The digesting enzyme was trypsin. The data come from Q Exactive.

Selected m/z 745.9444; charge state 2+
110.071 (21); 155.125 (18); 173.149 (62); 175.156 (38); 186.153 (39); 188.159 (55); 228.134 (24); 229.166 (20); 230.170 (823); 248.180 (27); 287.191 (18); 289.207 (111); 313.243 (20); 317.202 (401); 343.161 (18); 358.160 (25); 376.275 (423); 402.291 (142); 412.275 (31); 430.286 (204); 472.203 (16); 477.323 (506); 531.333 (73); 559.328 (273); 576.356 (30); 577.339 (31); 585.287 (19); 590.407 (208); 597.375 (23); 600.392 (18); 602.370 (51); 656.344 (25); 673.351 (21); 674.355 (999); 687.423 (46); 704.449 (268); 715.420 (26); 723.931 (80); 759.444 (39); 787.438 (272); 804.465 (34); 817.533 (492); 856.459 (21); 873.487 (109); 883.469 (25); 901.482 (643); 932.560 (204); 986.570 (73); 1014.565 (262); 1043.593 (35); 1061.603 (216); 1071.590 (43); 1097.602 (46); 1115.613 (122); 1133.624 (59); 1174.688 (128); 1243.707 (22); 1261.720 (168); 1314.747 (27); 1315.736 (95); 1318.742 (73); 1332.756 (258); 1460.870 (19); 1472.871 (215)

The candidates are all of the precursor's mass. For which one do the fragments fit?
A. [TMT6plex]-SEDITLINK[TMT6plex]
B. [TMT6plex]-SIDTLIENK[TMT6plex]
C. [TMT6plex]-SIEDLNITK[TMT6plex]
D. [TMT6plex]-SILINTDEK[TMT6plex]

Choice C ([TMT6plex]-SIEDLNITK[TMT6plex]).

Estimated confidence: high, 99%
Peaks accounted for: 674.355 [b4], 230.170 [intact tag], 901.482 [b6], 477.323 [y2], 817.533 [y5], 376.275 [y1], 317.202 [b1], 559.328 [b3], 787.438 [b5], 704.449 [y4], 1014.565 [b7], 1061.603 [y7], 590.407 [y3], 932.560 [y6], 430.286 [b2], 402.291 [a2], 1174.688 [y8], 1115.613 [b8], 289.207 [a1], 873.487 [a6], 986.570 [a7], 531.333 [a3], 687.423 [y4-17], 1097.602 [b8-18], 759.444 [a5], 1043.593 [y7-18], 412.275 [b2-18], 883.469 [b6-18], 656.344 [b4-18], 358.160 [internal-IED], 228.134 [internal-LN], 343.161 [internal-DLN], 472.203 [internal-EDLN]